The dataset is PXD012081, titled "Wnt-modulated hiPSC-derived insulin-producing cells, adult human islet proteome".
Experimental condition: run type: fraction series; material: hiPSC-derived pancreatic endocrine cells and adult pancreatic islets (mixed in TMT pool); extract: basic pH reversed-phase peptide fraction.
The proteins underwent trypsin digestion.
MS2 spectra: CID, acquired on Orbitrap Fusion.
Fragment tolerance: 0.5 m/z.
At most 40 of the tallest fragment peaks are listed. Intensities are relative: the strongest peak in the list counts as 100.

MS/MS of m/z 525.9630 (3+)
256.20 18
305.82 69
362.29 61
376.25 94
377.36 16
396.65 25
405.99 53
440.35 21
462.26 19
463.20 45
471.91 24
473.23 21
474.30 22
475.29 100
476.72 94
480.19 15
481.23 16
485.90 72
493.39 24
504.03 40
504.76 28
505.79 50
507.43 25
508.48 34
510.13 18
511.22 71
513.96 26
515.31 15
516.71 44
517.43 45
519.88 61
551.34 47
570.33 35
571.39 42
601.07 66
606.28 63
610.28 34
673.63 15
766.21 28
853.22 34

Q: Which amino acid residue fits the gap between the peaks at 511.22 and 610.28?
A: Gap 99.06: valine (V), residue mass 99.07.

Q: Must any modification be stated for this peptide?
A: Yes, the peptide carries a TMT 6/10/11-plex tag on the N-terminus, carbamidomethylation on C7 and a TMT 6/10/11-plex tag on K10.

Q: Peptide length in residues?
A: Its length is 10 residues.

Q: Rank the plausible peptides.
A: [TMT6plex]-GSHVLSC[Carbamidomethyl]MVK[TMT6plex] [99%]

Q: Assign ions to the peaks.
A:
376.25,y1
475.29,y2
606.28,y3
511.22,b3
256.20,b3++
610.28,b4
305.82,b4++
362.29,b5++
405.99,b6++
485.90,b7++
551.34,b8++
601.07,b9++
396.65,b6-H2O++
519.88,p-H2O+++
377.36,y1 13C

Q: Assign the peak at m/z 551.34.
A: m/z 551.34 corresponds to b8++, i.e. the first 8 residues (GSHVLSCM), charge 2+.

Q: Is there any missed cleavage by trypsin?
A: None were missed.

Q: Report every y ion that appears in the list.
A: y1, y2 and y3.

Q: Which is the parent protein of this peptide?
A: Tyrosine-protein kinase BAZ1B (BAZ1B, Q9UIG0), residues 1422 to 1431.